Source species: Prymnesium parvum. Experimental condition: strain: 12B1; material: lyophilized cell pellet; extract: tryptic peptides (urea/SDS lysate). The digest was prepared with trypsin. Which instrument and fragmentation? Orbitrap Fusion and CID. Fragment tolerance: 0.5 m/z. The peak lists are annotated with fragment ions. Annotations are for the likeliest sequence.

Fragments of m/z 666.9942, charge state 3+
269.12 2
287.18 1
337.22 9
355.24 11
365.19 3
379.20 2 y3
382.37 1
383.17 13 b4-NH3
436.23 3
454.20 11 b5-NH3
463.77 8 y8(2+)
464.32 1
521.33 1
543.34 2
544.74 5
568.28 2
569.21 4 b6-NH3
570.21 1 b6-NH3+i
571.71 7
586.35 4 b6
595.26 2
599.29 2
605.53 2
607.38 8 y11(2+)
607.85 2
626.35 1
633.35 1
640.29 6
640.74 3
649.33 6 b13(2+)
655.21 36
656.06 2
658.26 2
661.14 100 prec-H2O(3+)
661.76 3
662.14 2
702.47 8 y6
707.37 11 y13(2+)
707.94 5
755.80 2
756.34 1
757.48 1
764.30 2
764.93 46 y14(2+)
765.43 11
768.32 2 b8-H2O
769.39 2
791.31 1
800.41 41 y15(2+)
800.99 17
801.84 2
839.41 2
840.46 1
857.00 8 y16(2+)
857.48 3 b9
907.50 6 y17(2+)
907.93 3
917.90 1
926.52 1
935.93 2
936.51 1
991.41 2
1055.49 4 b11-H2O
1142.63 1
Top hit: QGTIADAEATDSHPIITMK
Estimated probability: 0.99
Modifications: none | Formula: C84H139N23O31S | Monoisotopic mass: 1997.9728 Da | Error: -6.0 ppm | Explained intensity: 63% | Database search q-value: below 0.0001 | Protein's organism: Prymnesium parvum